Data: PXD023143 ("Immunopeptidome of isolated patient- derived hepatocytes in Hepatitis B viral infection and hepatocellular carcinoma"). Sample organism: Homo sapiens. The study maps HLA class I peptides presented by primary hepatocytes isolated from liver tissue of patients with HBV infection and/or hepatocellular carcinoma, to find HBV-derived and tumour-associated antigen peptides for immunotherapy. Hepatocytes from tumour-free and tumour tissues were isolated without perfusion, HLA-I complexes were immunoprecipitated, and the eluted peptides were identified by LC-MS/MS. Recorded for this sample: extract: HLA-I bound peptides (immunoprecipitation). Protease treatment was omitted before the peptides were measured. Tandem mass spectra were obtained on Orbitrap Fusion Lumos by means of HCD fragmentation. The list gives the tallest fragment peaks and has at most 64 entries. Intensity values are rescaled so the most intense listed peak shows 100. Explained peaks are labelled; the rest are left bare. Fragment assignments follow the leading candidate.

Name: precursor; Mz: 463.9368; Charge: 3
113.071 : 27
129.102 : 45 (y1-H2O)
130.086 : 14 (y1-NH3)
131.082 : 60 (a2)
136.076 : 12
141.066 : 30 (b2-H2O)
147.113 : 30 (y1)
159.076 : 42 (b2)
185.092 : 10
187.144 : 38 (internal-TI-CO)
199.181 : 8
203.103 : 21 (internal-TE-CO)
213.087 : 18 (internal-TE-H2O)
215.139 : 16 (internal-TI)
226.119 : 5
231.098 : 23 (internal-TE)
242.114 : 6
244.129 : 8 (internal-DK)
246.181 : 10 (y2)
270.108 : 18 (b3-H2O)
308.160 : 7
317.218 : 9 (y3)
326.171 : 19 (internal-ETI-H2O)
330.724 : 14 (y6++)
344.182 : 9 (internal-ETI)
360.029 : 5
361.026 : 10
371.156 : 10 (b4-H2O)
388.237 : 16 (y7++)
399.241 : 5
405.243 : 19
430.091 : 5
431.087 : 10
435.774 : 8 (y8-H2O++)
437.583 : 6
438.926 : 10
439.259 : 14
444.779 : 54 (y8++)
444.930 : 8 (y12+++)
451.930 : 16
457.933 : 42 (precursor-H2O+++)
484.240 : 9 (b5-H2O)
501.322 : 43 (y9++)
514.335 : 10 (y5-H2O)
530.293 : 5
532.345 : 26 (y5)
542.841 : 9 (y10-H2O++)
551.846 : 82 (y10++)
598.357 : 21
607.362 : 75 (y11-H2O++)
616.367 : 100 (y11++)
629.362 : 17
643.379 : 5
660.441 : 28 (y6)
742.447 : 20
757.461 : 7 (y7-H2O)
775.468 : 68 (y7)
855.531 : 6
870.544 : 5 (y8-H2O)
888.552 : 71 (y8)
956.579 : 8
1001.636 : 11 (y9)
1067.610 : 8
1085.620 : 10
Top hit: GTETIIDKSKAVK
Reliability: 99%
Matched intensity: 80% | Bond coverage: 11 of 12